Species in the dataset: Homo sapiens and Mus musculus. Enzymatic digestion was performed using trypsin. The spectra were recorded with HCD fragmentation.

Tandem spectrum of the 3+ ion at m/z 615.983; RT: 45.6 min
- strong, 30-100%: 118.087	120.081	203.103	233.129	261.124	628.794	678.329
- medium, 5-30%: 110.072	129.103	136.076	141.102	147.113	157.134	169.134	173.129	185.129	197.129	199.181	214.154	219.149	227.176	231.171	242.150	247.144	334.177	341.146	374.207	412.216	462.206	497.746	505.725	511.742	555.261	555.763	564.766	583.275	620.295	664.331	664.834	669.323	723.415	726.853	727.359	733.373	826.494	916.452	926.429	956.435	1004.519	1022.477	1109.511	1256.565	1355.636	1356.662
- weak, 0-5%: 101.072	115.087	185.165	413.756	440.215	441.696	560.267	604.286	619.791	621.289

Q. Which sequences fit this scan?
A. VFSPGPHGHPDQVPYIV, 0.99

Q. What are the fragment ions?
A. y1 at 118.09, y2 at 231.17, b2 at 247.14, b3 at 334.18, b9 at 916.45, b11++ at 564.77, b12 at 1256.57, b12++ at 628.79, b13 at 1355.64, b13++ at 678.33, b14++ at 726.85, b11-H2O++ at 555.76, b12-H2O++ at 619.79, b13-H2O++ at 669.32, a2 at 219.15, int(PDQ) at 341.15, int(PYI) at 374.21, int(PDQV) at 440.22, int(PGPHGH) at 583.28, immonium Q at 101.07, immonium H at 110.07, immonium F at 120.08, immonium Y at 136.08, b14++ 13C at 727.36

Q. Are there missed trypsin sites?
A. No missed cleavages.

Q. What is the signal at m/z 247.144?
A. m/z 247.144: b2, the first 2 residues (VF), charge 1+.

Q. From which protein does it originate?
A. Gag-Pol polyprotein (A0A240FAT1, Mus musculus), residues 68 to 84 (not unique: other genes encoding it, 12).